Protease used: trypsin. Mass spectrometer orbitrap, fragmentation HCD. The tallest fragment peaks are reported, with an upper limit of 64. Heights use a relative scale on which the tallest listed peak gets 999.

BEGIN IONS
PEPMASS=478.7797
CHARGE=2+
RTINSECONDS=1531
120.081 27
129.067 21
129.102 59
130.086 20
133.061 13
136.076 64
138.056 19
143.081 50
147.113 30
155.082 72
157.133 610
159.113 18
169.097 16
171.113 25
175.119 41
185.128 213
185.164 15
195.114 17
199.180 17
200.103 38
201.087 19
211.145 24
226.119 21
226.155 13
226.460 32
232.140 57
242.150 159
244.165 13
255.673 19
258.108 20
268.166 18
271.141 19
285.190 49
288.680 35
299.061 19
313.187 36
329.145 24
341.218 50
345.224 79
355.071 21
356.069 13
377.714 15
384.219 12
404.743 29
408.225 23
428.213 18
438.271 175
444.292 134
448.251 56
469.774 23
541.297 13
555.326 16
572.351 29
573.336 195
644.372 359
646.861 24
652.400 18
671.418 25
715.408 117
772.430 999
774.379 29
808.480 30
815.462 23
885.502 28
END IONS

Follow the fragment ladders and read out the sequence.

Precursor neutral mass is 955.545 Da (m/z 478.7797, charge state 2+).

For the y series, read from the C-terminus and start from water plus a proton (19.018):
y1 175.119: +156.101 = R
y2 232.140: +57.021 = G
y3 345.224: +113.084 = L/I
y4 444.292: +99.068 = V
y5 573.336: +129.044 = E
y6 644.372: +71.036 = A
y7 715.408: +71.036 = A
y8 772.430: +57.022 = G
The gap from the last y ion to the whole peptide (MH+) is 184.12, which corresponds to tentatively A + L/I, order unknown

b ions: N-terminus first, starting mass one proton (1.007):
b2 185.128: +184.121 = tentatively A + L/I, order unknown
b3 242.150: +57.022 = G
b4 313.187: +71.037 = A

These steps get as far as (184.121 Da)GAAEVLGR, leaving the gaps open. L = Leu or Ile.

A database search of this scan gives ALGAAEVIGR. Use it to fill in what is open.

AL weighs 184.121, for the gap of 184.121.
Calculated mass 955.545 Da; observed 955.545 Da.

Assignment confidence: almost certain, 99%
Explained peaks: 175.119 y1+; 232.140 y2+; 345.224 y3+; 444.292 y4+; 573.336 y5+; 644.372 y6+; 715.408 y7+; 772.430 y8+; 185.128 b2+; 242.150 b3+; 313.187 b4+; 555.326 y5-H2O+; 377.714 y8-H2O++; 157.133 a2+; 285.190 a4+; 469.774 parent-H2O++; 129.067 internal GA; 143.081 internal AA; 171.113 internal LG; 200.103 internal GAA; 201.087 internal AE; 329.145 internal GAAE